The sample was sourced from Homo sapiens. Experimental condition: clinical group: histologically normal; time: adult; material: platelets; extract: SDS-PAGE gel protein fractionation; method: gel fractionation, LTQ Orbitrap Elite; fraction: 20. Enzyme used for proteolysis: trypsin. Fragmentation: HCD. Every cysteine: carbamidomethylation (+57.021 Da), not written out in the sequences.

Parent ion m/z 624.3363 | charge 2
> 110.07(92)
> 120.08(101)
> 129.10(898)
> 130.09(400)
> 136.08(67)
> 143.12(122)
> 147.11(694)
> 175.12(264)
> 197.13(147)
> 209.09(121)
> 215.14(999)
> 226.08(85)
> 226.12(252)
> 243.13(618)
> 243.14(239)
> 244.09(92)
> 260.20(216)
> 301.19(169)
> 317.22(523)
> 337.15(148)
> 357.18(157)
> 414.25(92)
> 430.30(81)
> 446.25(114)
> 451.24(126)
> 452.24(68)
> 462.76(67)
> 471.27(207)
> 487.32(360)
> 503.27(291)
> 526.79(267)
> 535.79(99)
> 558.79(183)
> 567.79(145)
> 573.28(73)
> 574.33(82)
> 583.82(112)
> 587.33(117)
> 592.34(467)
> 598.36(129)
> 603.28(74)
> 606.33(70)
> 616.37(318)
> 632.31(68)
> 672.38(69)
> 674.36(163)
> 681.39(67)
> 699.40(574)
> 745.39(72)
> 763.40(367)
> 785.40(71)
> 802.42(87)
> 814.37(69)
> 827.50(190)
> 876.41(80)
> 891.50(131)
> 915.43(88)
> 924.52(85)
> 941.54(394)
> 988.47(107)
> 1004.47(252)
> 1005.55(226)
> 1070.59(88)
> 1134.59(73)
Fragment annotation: a2 = 215.14; y1-H2O = 129.10; y1 = 147.11; b2 = 243.13; y7-CH4SO = 699.40; y3 = 317.22; p-CH4SO^2 = 592.34; y1-NH3 = 130.09; y9-CH4SO = 941.54; y7 = 763.40; y5 = 487.32; y6 = 616.37; y9^2 = 503.27; internal NK = 243.14; y9 = 1005.55; y2 = 260.20; y9-CH4SO^2 = 471.27; y8-CH4SO = 827.50; y10-H2O^2 = 558.79; b3 = 357.18; y10^2 = 567.79; y8 = 891.50; y6-H2O = 598.36; y8^2 = 446.25; b9 = 988.47; y10-CH4SO^2 = 535.79; internal EN = 244.09; y8-CH4SO^2 = 414.25; internal EN-H2O = 226.08; y4 = 430.30; y10 = 1134.59; y7-H2O = 745.39; b5 = 632.31
Top hit: LENKM(ox)EGIGLK
Est. probability: 99%
Mods: oxidation on M5; Elemental formula: C53H94N14O18S; Calculated monoisotopic mass: 1246.6591 Da; Precursor error: -0.9 ppm; Protein's organism: Homo sapiens; Order not shown by the fragments: none